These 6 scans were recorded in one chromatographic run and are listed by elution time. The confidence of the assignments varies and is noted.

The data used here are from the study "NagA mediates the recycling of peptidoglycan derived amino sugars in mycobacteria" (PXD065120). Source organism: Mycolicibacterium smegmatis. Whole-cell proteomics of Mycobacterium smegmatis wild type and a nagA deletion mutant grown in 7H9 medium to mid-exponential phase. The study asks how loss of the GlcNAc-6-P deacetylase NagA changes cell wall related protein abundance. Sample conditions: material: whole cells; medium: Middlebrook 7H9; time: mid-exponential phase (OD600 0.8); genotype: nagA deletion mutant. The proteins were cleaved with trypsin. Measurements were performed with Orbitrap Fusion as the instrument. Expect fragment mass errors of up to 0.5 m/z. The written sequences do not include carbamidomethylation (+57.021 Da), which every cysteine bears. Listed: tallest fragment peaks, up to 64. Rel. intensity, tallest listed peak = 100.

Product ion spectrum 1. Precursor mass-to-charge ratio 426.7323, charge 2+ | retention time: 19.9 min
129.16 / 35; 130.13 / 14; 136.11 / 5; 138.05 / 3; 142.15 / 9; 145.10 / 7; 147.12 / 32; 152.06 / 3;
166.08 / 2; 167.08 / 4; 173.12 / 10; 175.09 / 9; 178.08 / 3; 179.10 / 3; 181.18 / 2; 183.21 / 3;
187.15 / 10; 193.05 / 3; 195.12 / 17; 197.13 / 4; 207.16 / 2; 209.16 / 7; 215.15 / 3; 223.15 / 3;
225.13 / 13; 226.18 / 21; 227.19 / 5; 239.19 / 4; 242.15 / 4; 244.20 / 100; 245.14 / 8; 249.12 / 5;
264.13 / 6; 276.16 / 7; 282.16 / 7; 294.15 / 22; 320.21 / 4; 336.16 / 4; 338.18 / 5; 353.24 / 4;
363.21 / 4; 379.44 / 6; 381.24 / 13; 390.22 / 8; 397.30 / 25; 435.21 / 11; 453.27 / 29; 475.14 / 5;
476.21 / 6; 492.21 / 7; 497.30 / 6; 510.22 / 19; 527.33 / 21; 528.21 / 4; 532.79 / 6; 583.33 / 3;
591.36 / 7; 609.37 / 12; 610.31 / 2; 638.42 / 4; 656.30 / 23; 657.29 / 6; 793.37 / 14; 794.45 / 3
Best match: VGHSLDPK (toss-up)
What each peak is:
129.16 / 35 [a2]; 130.13 / 14 [?]; 136.11 / 5 [?]; 138.05 / 3 [?]; 142.15 / 9 [?]; 145.10 / 7 [?]; 147.12 / 32 [y1]; 152.06 / 3 [?];
166.08 / 2 [?]; 167.08 / 4 [?]; 173.12 / 10 [?]; 175.09 / 9 [?]; 178.08 / 3 [?]; 179.10 / 3 [?]; 181.18 / 2 [?]; 183.21 / 3 [?];
187.15 / 10 [?]; 193.05 / 3 [?]; 195.12 / 17 [?]; 197.13 / 4 [?]; 207.16 / 2 [?]; 209.16 / 7 [?]; 215.15 / 3 [?]; 223.15 / 3 [?];
225.13 / 13 [?]; 226.18 / 21 [y2-H2O]; 227.19 / 5 [?]; 239.19 / 4 [?]; 242.15 / 4 [?]; 244.20 / 100 [y2]; 245.14 / 8 [?]; 249.12 / 5 [?];
264.13 / 6 [?]; 276.16 / 7 [b3-H2O]; 282.16 / 7 [?]; 294.15 / 22 [b3]; 320.21 / 4 [?]; 336.16 / 4 [?]; 338.18 / 5 [?]; 353.24 / 4 [a4];
363.21 / 4 [b4-H2O]; 379.44 / 6 [?]; 381.24 / 13 [b4]; 390.22 / 8 [?]; 397.30 / 25 [?]; 435.21 / 11 [?]; 453.27 / 29 [?]; 475.14 / 5 [?];
476.21 / 6 [b5-H2O]; 492.21 / 7 [?]; 497.30 / 6 [?]; 510.22 / 19 [?]; 527.33 / 21 [?]; 528.21 / 4 [?]; 532.79 / 6 [?]; 583.33 / 3 [?];
591.36 / 7 [b6-H2O]; 609.37 / 12 [b6]; 610.31 / 2 [b6 M+1]; 638.42 / 4 [?]; 656.30 / 23 [?]; 657.29 / 6 [?]; 793.37 / 14 [?]; 794.45 / 3 [?]

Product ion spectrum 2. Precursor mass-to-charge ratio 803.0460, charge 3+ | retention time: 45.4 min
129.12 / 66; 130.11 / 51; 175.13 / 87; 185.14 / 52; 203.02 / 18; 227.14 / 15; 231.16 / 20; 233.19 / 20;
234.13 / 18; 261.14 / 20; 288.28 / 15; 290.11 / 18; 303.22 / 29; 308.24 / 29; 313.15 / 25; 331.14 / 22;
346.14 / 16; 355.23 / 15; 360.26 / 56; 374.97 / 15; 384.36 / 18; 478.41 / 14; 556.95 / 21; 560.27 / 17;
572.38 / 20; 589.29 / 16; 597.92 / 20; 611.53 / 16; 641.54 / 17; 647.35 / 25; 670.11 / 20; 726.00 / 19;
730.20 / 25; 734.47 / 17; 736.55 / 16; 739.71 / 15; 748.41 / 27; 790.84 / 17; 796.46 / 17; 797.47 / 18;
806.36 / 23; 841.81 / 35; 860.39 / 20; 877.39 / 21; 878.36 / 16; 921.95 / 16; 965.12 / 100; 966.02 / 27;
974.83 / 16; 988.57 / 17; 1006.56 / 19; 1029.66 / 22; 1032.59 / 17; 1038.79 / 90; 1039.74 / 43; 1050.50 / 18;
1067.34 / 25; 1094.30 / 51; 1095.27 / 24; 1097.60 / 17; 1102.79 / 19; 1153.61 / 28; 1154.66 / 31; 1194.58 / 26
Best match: none found

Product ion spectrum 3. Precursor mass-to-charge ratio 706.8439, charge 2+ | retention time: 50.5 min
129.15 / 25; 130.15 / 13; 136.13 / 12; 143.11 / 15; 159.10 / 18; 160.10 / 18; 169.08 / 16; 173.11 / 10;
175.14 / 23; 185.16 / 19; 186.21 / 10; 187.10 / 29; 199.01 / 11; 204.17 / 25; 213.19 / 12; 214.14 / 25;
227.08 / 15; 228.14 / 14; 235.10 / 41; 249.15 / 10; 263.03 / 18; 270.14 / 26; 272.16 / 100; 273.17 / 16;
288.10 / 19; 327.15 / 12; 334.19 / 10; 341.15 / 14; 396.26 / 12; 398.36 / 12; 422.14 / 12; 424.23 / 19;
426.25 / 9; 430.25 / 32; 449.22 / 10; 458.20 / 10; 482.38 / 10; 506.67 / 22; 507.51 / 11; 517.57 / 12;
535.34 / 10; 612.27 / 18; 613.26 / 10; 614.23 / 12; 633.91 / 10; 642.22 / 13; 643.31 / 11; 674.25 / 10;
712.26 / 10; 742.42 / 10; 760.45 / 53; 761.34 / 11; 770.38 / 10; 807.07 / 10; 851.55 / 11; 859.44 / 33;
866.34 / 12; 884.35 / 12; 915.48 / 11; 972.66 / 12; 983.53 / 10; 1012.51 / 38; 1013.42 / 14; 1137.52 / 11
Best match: WVEVEHETDLR (toss-up)
What each peak is:
129.15 / 25 [?]; 130.15 / 13 [?]; 136.13 / 12 [?]; 143.11 / 15 [?]; 159.10 / 18 [?]; 160.10 / 18 [?]; 169.08 / 16 [?]; 173.11 / 10 [?];
175.14 / 23 [y1]; 185.16 / 19 [?]; 186.21 / 10 [?]; 187.10 / 29 [?]; 199.01 / 11 [?]; 204.17 / 25 [?]; 213.19 / 12 [?]; 214.14 / 25 [?];
227.08 / 15 [?]; 228.14 / 14 [?]; 235.10 / 41 [?]; 249.15 / 10 [?]; 263.03 / 18 [?]; 270.14 / 26 [y2-H2O]; 272.16 / 100 [?]; 273.17 / 16 [?];
288.10 / 19 [y2]; 327.15 / 12 [?]; 334.19 / 10 [?]; 341.15 / 14 [?]; 396.26 / 12 [?]; 398.36 / 12 [?]; 422.14 / 12 [?]; 424.23 / 19 [?];
426.25 / 9 [?]; 430.25 / 32 [?]; 449.22 / 10 [?]; 458.20 / 10 [?]; 482.38 / 10 [?]; 506.67 / 22 [?]; 507.51 / 11 [?]; 517.57 / 12 [?];
535.34 / 10 [?]; 612.27 / 18 [?]; 613.26 / 10 [?]; 614.23 / 12 [?]; 633.91 / 10 [?]; 642.22 / 13 [?]; 643.31 / 11 [?]; 674.25 / 10 [?];
712.26 / 10 [?]; 742.42 / 10 [?]; 760.45 / 53 [?]; 761.34 / 11 [?]; 770.38 / 10 [y6]; 807.07 / 10 [?]; 851.55 / 11 [?]; 859.44 / 33 [?];
866.34 / 12 [?]; 884.35 / 12 [?]; 915.48 / 11 [?]; 972.66 / 12 [?]; 983.53 / 10 [?]; 1012.51 / 38 [?]; 1013.42 / 14 [?]; 1137.52 / 11 [?]

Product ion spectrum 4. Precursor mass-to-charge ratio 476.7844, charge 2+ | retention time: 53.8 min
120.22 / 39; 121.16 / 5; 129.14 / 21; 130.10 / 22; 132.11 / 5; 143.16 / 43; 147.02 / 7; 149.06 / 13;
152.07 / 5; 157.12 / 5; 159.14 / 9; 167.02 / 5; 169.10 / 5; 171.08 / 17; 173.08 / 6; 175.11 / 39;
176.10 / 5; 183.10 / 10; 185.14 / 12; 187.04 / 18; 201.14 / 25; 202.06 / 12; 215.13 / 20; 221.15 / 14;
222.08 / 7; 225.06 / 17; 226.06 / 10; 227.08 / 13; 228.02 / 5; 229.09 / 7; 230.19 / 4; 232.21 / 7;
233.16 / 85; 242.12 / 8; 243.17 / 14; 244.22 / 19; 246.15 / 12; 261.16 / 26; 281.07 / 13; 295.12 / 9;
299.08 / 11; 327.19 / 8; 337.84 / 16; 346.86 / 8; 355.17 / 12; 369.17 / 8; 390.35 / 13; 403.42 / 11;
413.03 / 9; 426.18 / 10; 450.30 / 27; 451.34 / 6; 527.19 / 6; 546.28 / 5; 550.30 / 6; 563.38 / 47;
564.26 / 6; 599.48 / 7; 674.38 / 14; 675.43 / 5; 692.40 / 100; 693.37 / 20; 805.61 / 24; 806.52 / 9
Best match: FLELFKR (likely)
What each peak is:
120.22 / 39 [?]; 121.16 / 5 [?]; 129.14 / 21 [?]; 130.10 / 22 [?]; 132.11 / 5 [?]; 143.16 / 43 [?]; 147.02 / 7 [?]; 149.06 / 13 [?];
152.07 / 5 [?]; 157.12 / 5 [y1-H2O]; 159.14 / 9 [?]; 167.02 / 5 [?]; 169.10 / 5 [?]; 171.08 / 17 [?]; 173.08 / 6 [?]; 175.11 / 39 [y1];
176.10 / 5 [?]; 183.10 / 10 [?]; 185.14 / 12 [?]; 187.04 / 18 [?]; 201.14 / 25 [?]; 202.06 / 12 [?]; 215.13 / 20 [?]; 221.15 / 14 [?];
222.08 / 7 [?]; 225.06 / 17 [?]; 226.06 / 10 [?]; 227.08 / 13 [?]; 228.02 / 5 [?]; 229.09 / 7 [?]; 230.19 / 4 [?]; 232.21 / 7 [?];
233.16 / 85 [a2]; 242.12 / 8 [?]; 243.17 / 14 [b2-H2O]; 244.22 / 19 [?]; 246.15 / 12 [?]; 261.16 / 26 [b2]; 281.07 / 13 [?]; 295.12 / 9 [?];
299.08 / 11 [?]; 327.19 / 8 [?]; 337.84 / 16 [?]; 346.86 / 8 [y5²⁺]; 355.17 / 12 [?]; 369.17 / 8 [?]; 390.35 / 13 [b3]; 403.42 / 11 [y6²⁺];
413.03 / 9 [?]; 426.18 / 10 [?]; 450.30 / 27 [y3]; 451.34 / 6 [y3 M+1]; 527.19 / 6 [?]; 546.28 / 5 [y4-NH3]; 550.30 / 6 [?]; 563.38 / 47 [y4];
564.26 / 6 [y4 M+1]; 599.48 / 7 [?]; 674.38 / 14 [y5-H2O]; 675.43 / 5 [?]; 692.40 / 100 [y5]; 693.37 / 20 [y5 M+1]; 805.61 / 24 [y6]; 806.52 / 9 [y6 M+1]

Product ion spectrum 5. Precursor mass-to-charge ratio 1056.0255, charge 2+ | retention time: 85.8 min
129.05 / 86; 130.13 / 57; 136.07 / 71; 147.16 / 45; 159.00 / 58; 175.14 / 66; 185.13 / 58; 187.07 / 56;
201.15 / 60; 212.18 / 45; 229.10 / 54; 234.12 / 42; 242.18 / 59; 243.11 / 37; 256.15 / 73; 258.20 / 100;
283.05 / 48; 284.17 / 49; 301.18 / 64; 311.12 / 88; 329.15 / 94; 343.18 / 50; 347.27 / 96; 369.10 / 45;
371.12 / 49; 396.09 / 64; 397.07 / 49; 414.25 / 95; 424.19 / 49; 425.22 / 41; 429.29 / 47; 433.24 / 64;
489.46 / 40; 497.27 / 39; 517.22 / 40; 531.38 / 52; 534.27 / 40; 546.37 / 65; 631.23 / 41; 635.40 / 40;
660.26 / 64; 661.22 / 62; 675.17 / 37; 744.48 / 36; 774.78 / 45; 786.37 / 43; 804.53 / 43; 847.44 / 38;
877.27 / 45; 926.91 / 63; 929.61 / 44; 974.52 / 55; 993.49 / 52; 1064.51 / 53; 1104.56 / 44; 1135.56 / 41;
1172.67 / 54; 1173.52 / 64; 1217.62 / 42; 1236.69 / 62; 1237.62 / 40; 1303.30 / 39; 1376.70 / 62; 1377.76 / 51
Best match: EGAAIGTAGFTAAM(+15.99)SVEAITAR (near certain)
What each peak is:
129.05 / 86 [?]; 130.13 / 57 [?]; 136.07 / 71 [?]; 147.16 / 45 [?]; 159.00 / 58 [a2]; 175.14 / 66 [y1]; 185.13 / 58 [?]; 187.07 / 56 [b2];
201.15 / 60 [?]; 212.18 / 45 [?]; 229.10 / 54 [?]; 234.12 / 42 [?]; 242.18 / 59 [?]; 243.11 / 37 [?]; 256.15 / 73 [?]; 258.20 / 100 [b3];
283.05 / 48 [?]; 284.17 / 49 [?]; 301.18 / 64 [?]; 311.12 / 88 [b4-H2O]; 329.15 / 94 [b4]; 343.18 / 50 [?]; 347.27 / 96 [y3]; 369.10 / 45 [?];
371.12 / 49 [?]; 396.09 / 64 [?]; 397.07 / 49 [?]; 414.25 / 95 [?]; 424.19 / 49 [b5-H2O]; 425.22 / 41 [?]; 429.29 / 47 [?]; 433.24 / 64 [?];
489.46 / 40 [?]; 497.27 / 39 [?]; 517.22 / 40 [?]; 531.38 / 52 [y5]; 534.27 / 40 [?]; 546.37 / 65 [?]; 631.23 / 41 [?]; 635.40 / 40 [?];
660.26 / 64 [y6]; 661.22 / 62 [?]; 675.17 / 37 [?]; 744.48 / 36 [?]; 774.78 / 45 [?]; 786.37 / 43 [?]; 804.53 / 43 [?]; 847.44 / 38 [?];
877.27 / 45 [?]; 926.91 / 63 [?]; 929.61 / 44 [?]; 974.52 / 55 [?]; 993.49 / 52 [y9]; 1064.51 / 53 [y10]; 1104.56 / 44 [?]; 1135.56 / 41 [y11];
1172.67 / 54 [?]; 1173.52 / 64 [?]; 1217.62 / 42 [?]; 1236.69 / 62 [y12]; 1237.62 / 40 [y12 M+1]; 1303.30 / 39 [?]; 1376.70 / 62 [?]; 1377.76 / 51 [?]

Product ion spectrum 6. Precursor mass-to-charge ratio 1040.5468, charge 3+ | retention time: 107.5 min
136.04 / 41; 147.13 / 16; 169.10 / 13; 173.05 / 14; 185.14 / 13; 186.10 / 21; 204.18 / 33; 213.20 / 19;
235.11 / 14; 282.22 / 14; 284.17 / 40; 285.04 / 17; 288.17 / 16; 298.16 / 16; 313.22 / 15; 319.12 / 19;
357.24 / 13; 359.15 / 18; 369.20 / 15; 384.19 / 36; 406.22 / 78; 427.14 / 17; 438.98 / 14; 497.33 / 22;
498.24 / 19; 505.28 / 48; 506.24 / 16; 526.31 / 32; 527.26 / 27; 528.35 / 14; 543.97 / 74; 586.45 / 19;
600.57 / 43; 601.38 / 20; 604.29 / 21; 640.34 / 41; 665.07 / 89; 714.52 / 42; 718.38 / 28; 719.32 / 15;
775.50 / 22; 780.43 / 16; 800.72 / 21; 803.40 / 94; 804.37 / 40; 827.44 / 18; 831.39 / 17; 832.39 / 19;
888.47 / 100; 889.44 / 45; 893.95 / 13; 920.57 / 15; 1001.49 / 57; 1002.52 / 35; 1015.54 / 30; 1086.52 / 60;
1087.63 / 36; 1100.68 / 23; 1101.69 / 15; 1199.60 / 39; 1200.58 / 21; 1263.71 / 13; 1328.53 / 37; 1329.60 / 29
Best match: RLQELYPDAIEVATADAYVLGLNVVSDGK (near certain)
What each peak is:
136.04 / 41 [Y immonium]; 147.13 / 16 [y1]; 169.10 / 13 [?]; 173.05 / 14 [?]; 185.14 / 13 [?]; 186.10 / 21 [y2-H2O]; 204.18 / 33 [y2]; 213.20 / 19 [?];
235.11 / 14 [?]; 282.22 / 14 [?]; 284.17 / 40 [?]; 285.04 / 17 [?]; 288.17 / 16 [?]; 298.16 / 16 [?]; 313.22 / 15 [?]; 319.12 / 19 [y3];
357.24 / 13 [?]; 359.15 / 18 [?]; 369.20 / 15 [?]; 384.19 / 36 [?]; 406.22 / 78 [y4]; 427.14 / 17 [?]; 438.98 / 14 [?]; 497.33 / 22 [?];
498.24 / 19 [?]; 505.28 / 48 [y5]; 506.24 / 16 [y5 M+1]; 526.31 / 32 [?]; 527.26 / 27 [?]; 528.35 / 14 [?]; 543.97 / 74 [b9²⁺]; 586.45 / 19 [?];
600.57 / 43 [b10²⁺]; 601.38 / 20 [?]; 604.29 / 21 [y6]; 640.34 / 41 [b5]; 665.07 / 89 [b11²⁺]; 714.52 / 42 [b12²⁺]; 718.38 / 28 [y7]; 719.32 / 15 [y7 M+1];
775.50 / 22 [?]; 780.43 / 16 [?]; 800.72 / 21 [b14²⁺]; 803.40 / 94 [b6]; 804.37 / 40 [b6 M+1]; 827.44 / 18 [?]; 831.39 / 17 [y8]; 832.39 / 19 [?];
888.47 / 100 [y9]; 889.44 / 45 [y9 M+1]; 893.95 / 13 [b16²⁺]; 920.57 / 15 [?]; 1001.49 / 57 [y10]; 1002.52 / 35 [y10 M+1]; 1015.54 / 30 [b8]; 1086.52 / 60 [b9];
1087.63 / 36 [b9 M+1]; 1100.68 / 23 [y11]; 1101.69 / 15 [y11 M+1]; 1199.60 / 39 [b10]; 1200.58 / 21 [b10 M+1]; 1263.71 / 13 [y12]; 1328.53 / 37 [b11]; 1329.60 / 29 [b11 M+1]